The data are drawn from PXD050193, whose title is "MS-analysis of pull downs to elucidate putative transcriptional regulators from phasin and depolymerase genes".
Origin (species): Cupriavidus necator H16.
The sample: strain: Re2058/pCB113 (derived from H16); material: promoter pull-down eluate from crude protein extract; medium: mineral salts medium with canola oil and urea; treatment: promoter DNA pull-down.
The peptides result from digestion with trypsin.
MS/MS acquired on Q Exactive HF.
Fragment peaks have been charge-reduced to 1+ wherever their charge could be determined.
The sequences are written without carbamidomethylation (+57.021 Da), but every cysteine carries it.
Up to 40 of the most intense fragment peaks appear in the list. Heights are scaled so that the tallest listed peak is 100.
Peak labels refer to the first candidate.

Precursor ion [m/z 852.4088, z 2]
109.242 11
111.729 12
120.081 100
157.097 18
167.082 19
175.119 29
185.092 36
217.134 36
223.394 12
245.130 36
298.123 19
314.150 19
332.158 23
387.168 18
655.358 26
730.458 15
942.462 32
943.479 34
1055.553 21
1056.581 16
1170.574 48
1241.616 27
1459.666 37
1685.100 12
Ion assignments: {"175.119": "y(1) +R", "655.358": "y(5)", "942.462": "y(8) +TAD", "1055.553": "y(9) +L", "1170.574": "y(10) +D", "1241.616": "y(11) +A", "1459.666": "y(13) +SM", "245.130": "b(2) +FP", "332.158": "b(3) +S", "314.150": "b(3)-H2O", "217.134": "a(2)", "157.097": "PS-CO internal", "167.082": "PS-H2O internal", "185.092": "PS internal", "387.168": "PSMA internal", "120.081": "immonium F"}
Hits:
* FPSMADLTADFVYAR: 99%
Chemical formula: C78H114N18O23S
Monoisotopic mass: 1702.8025 Da
Backbone bonds with an ion: 8 of 14
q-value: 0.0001
Protein's organism: Cupriavidus necator
Neutral mass: 1702.803 Da